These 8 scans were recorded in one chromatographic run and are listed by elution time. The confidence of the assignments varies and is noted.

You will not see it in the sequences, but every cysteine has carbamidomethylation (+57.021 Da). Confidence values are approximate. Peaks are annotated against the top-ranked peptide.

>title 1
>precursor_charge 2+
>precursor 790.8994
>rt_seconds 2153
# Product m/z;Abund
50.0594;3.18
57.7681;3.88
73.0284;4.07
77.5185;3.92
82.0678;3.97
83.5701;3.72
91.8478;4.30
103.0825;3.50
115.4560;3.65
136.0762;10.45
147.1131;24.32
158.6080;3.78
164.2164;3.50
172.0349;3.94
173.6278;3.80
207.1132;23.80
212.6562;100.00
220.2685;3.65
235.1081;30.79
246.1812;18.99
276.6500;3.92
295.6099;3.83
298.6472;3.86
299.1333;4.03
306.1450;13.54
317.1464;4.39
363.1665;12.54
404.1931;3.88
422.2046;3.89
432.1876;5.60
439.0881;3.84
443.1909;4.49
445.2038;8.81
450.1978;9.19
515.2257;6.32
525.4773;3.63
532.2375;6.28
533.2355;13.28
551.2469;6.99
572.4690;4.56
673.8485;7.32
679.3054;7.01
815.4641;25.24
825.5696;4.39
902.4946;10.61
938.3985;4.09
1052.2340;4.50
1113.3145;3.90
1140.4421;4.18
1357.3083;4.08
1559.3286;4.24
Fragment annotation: 147.1131 is y1 +K; 246.1812 is y2 +V; 815.4641 is y8; 902.4946 is y9 +S; 673.8485 is y14++; 235.1081 is b2 +AY; 306.1450 is b3 +A; 363.1665 is b4 +G; 450.1978 is b5 +S; 551.2469 is b6 +T; 679.3054 is b7 +Q; 432.1876 is b5-H2O; 533.2355 is b6-H2O; 207.1132 is a2; 422.2046 is a5; 299.1333 is int. STQ-H2O; 317.1464 is int. STQ; 136.0762 is imm. Y
Interpretation: AYAGSTQSPGTNTVVK
Posterior probability: 99%
Next best: none close
Calculated mass: 1579.7842 Da | Bonds covered: 9 of 15 | Measured neutral mass: 1579.784 Da

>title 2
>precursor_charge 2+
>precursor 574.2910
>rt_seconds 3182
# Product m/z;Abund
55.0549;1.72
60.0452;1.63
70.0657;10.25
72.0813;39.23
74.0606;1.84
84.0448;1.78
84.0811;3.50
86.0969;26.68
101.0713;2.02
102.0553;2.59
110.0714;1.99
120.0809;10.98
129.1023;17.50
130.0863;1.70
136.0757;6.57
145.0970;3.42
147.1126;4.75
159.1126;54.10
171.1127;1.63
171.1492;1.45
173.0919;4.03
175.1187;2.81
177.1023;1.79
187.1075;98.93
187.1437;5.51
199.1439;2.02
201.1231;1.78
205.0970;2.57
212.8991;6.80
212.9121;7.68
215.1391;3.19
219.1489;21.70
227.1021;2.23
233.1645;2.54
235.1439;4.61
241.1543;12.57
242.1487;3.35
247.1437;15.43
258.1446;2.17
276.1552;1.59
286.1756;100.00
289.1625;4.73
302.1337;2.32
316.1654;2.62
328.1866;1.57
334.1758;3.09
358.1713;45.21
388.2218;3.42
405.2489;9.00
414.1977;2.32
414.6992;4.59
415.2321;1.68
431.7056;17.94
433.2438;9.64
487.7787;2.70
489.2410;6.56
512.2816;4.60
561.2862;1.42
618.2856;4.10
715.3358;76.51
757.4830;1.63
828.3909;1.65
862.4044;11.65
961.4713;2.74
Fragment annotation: 175.1187 is y1 +R; 289.1625 is y2 +N; 489.2410 is y4 +AE; 618.2856 is y5 +E; 715.3358 is y6 +P; 358.1713 is y6++; 862.4044 is y7 +F; 431.7056 is y7++; 961.4713 is y8 +V; 187.1075 is b2 +SV; 286.1756 is b3 +V; 433.2438 is b4 +F; 415.2321 is b4-H2O; 512.2816 is b5-H2O; 60.0452 is a1; 159.1126 is a2; 405.2489 is a4; 171.1492 is int. VV-CO; 199.1439 is int. VV; 219.1489 is int. VF-CO; 227.1021 is int. PE; 247.1437 is int. VF; 70.0657 is imm. P; 72.0813 is imm. V; 84.0448 is imm. E-H2O; 102.0553 is imm. E; 120.0809 is imm. F
Interpretation: SVVFPEAENR
Posterior probability: 99%
Next best: none close
Calculated mass: 1146.5669 Da | Bonds covered: 7 of 9 | Measured neutral mass: 1146.567 Da

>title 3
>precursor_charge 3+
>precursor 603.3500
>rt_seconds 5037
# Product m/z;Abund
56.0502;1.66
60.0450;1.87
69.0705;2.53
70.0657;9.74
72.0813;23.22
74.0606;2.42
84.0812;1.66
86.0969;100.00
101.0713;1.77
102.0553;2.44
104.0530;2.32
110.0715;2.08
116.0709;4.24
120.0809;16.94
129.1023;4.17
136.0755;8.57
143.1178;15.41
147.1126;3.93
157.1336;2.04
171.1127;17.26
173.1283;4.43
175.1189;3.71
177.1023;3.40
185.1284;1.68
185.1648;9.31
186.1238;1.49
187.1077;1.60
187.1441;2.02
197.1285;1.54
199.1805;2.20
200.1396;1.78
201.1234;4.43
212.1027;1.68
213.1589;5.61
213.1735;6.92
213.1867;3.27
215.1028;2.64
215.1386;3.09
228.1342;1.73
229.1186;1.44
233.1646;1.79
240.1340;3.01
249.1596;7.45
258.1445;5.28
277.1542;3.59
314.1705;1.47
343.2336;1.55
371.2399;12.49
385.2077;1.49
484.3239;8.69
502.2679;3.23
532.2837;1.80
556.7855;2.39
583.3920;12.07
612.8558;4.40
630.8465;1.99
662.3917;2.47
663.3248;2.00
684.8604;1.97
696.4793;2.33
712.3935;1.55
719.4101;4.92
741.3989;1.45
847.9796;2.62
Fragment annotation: 175.1189 is y1 +R; 371.2399 is y3 +PV; 186.1238 is y3++; 484.3239 is y4 +I; 583.3920 is y5 +V; 696.4793 is y6 +I; 612.8558 is y11++; 662.3917 is y12++ +V; 847.9796 is y16++; 171.1127 is b2 +IG; 258.1445 is b3 +S; 556.7855 is b11++; 719.4101 is b14++ +IVI; 240.1340 is b3-H2O; 143.1178 is a2; 157.1336 is int. AI-CO; 173.1283 is int. SL-CO; 185.1284 is int. AI; 185.1648 is int. IV-CO; 197.1285 is int. PV; 200.1396 is int. LN-CO; 201.1234 is int. SL; 213.1589 is int. IV; 228.1342 is int. LN; 314.1705 is int. EAI; 60.0450 is imm. S; 70.0657 is imm. P; 72.0813 is imm. V; 86.0969 is imm. L/I; 102.0553 is imm. E
Interpretation: IGSLNVGRDEAIVIPVR
Posterior probability: 99%
Next best: none close
Calculated mass: 1807.0316 Da | Bonds covered: 10 of 16 | Measured neutral mass: 1807.028 Da

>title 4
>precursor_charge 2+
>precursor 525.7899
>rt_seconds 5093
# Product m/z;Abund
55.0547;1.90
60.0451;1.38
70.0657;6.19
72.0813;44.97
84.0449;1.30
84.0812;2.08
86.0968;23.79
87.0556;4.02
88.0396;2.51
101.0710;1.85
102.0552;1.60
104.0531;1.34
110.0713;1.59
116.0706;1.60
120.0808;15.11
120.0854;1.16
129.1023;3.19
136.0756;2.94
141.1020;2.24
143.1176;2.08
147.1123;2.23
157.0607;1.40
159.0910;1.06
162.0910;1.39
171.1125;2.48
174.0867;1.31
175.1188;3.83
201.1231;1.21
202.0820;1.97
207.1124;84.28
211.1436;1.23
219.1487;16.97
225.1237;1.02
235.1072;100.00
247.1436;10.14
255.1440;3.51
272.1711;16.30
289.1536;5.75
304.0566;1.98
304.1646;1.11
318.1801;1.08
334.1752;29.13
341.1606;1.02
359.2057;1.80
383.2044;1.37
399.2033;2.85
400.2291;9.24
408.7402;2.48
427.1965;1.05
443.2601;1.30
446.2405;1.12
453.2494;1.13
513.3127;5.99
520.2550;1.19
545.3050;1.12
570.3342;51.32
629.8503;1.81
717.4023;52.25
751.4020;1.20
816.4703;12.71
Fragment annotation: 175.1188 is y1 +R; 272.1711 is y2 +P; 400.2291 is y3 +Q; 513.3127 is y4 +L; 570.3342 is y5 +G; 717.4023 is y6 +F; 359.2057 is y6++; 816.4703 is y7 +V; 408.7402 is y7++; 235.1072 is b2 +SF; 334.1752 is b3 +V; 255.1440 is y2-NH3; 383.2044 is y3-NH3; 520.2550 is b5-H2O; 60.0451 is a1; 207.1124 is a2; 143.1176 is int. GL-CO; 171.1125 is int. GL; 219.1487 is int. FV-CO; 247.1436 is int. FV; 304.1646 is int. VFG; 318.1801 is int. FGL; 446.2405 is int. FGLQ; 70.0657 is imm. P; 72.0813 is imm. V; 84.0449 is imm. Q-NH3; 86.0968 is imm. L/I; 101.0710 is imm. Q; 120.0808 is imm. F
Interpretation: SFVFGLQPR
Posterior probability: 99%
Next best: none close
Calculated mass: 1049.5658 Da | Bonds covered: 7 of 8 | Measured neutral mass: 1049.565 Da

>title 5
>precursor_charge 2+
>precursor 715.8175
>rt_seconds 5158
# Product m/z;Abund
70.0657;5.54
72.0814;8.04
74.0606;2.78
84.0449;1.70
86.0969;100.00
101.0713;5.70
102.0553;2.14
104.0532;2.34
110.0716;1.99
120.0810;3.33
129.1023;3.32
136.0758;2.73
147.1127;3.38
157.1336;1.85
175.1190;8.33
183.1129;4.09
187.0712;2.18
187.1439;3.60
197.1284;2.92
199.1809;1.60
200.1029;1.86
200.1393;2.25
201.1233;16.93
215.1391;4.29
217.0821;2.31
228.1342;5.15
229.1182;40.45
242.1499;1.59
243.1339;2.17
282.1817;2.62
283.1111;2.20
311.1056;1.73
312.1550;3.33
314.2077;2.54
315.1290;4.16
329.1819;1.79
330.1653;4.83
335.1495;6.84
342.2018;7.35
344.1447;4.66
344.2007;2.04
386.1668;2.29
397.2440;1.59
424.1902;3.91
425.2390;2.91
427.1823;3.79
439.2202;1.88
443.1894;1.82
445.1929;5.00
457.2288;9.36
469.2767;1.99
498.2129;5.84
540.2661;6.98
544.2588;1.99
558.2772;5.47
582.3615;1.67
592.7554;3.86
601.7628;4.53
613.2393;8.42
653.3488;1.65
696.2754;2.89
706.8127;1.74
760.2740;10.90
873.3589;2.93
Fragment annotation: 175.1190 is y1 +R; 335.1495 is y2 +C; 498.2129 is y3 +Y; 613.2393 is y4 +D; 760.2740 is y5 +M[Oxidation]; 873.3589 is y6 +I; 601.7628 is y9++ +LDT; 229.1182 is b2 +ID; 342.2018 is b3 +L; 457.2288 is b4 +D; 558.2772 is b5 +T; 696.2754 is y5-CH4SO; 592.7554 is y9-H2O++; 439.2202 is b4-H2O; 540.2661 is b5-H2O; 653.3488 is b6-H2O; 201.1233 is a2; 314.2077 is a3; 706.8127 is parent-H2O++; 187.1439 is int. TI-CO; 197.1284 is int. TI-H2O; 215.1391 is int. TI; 217.0821 is int. DT; 312.1550 is int. LDT-H2O; 330.1653 is int. LDT; 344.1447 is int. DLD; 445.1929 is int. DLDT; 74.0606 is imm. T; 86.0969 is imm. L/I; 104.0532 is imm. M; 136.0758 is imm. Y
Interpretation: IDLDTIM[Oxidation]DYCR
Posterior probability: 99%
Next best: none close
Calculated mass: 1429.6218 Da | Bonds covered: 9 of 10 | Measured neutral mass: 1429.620 Da

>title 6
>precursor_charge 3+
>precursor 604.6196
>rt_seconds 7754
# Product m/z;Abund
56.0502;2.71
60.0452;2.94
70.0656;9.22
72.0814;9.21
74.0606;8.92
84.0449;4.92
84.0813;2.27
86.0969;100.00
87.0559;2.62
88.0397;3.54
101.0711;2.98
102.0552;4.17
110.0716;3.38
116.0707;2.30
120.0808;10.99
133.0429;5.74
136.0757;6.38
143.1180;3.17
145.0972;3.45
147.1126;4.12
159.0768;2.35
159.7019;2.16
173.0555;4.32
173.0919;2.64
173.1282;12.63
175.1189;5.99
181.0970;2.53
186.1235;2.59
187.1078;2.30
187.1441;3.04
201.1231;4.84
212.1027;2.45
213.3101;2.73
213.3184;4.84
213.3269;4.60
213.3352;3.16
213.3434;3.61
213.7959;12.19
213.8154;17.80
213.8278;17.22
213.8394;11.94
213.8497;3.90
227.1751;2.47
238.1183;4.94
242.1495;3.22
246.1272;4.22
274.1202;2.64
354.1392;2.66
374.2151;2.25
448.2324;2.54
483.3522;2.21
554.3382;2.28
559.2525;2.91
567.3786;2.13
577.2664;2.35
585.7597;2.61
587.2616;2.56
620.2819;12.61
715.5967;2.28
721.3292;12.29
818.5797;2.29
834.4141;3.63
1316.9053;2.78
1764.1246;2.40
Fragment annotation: 175.1189 is y1 +R; 448.2324 is y3 +CI; 620.2819 is y5 +GD; 721.3292 is y6 +T; 834.4141 is y7 +L; 173.0555 is b2 +DG; 577.2664 is b6; 559.2525 is b6-H2O; 88.0397 is a1; 60.0452 is imm. S; 74.0606 is imm. T; 84.0449 is imm. Q-NH3; 86.0969 is imm. L/I; 101.0711 is imm. Q; 120.0808 is imm. F; 133.0429 is imm. C(cam)
Interpretation: DGSGFLQCILTGDCIR
Posterior probability: 90%
Next best: none close
Calculated mass: 1810.8342 Da | Bonds covered: 7 of 15 | Measured neutral mass: 1810.837 Da

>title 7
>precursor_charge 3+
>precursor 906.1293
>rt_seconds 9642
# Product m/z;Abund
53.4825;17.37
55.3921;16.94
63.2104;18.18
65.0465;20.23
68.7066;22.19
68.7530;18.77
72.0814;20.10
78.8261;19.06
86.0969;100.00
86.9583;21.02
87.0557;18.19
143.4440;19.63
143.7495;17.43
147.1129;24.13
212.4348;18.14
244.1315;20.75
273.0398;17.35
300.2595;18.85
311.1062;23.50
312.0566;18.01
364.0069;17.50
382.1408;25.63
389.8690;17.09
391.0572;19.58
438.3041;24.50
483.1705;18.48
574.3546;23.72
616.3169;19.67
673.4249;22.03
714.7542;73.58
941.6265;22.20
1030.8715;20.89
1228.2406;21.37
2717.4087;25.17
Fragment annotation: 147.1129 is y1 +K; 574.3546 is y5; 673.4249 is y6 +V; 311.1062 is b2 +YM[Oxidation]; 382.1408 is b3 +A; 72.0814 is imm. V; 86.0969 is imm. L/I; 87.0557 is imm. N
Interpretation: YM[Oxidation]AFTDDKEDINSLALTVVSNLLK
Posterior probability: 60%
Next best: something else - 40%
Measured neutral mass: 2715.366 Da

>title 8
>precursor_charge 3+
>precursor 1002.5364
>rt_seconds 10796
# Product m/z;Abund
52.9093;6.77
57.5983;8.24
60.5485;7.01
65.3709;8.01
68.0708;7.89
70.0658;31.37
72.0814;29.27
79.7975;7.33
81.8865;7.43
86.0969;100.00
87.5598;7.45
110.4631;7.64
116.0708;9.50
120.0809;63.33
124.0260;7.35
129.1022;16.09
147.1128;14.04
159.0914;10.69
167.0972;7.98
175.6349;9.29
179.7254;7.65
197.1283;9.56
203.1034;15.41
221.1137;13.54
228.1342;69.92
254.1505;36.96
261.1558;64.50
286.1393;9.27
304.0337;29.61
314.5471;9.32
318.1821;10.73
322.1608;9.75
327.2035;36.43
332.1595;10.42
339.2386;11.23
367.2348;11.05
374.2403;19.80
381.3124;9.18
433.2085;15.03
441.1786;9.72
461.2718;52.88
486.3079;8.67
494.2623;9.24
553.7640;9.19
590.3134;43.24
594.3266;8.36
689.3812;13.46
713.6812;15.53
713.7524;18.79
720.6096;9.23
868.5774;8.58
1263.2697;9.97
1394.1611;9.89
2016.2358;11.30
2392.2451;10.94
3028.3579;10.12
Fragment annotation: 147.1128 is y1 +K; 261.1558 is y2 +N; 374.2403 is y3 +I; 461.2718 is y4 +S; 590.3134 is y5 +E; 689.3812 is y6 +V; 228.1342 is b2 +LN; 327.2035 is b3 +V; 129.1022 is y1-H2O; 197.1283 is int. VP; 254.1505 is int. PVG; 286.1393 is int. GEV; 318.1821 is int. GLF; 367.2348 is int. PVGL; 494.2623 is int. PPLGE; 70.0658 is imm. P; 72.0814 is imm. V; 86.0969 is imm. L/I; 120.0809 is imm. F; 159.0914 is imm. W
Interpretation: LNVPPLGEVEVPVGLFINNEWVESINK
Posterior probability: 90%
Next best: none close
Calculated mass: 3004.5910 Da | Bonds covered: 8 of 26 | Measured neutral mass: 3004.587 Da

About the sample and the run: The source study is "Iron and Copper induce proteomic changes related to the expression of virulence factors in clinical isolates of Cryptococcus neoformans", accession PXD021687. The sample material stems from Cryptococcus neoformans VNI. Cells were broken by bead beating in lysis buffer and the cytoplasmic extract was cleaned on a concentrator gel. Proteins were reduced, alkylated and digested in-gel with trypsin. Label-free nanoLC-MS/MS was run on an EASY-nLC1000 with a Q Exactive HF. The sample: strain: clinical isolate 2807 (VNI); material: cytoplasmic protein extract of yeast cells; medium: minimal medium. Digestion enzyme: trypsin. Instrument = Q Exactive HF.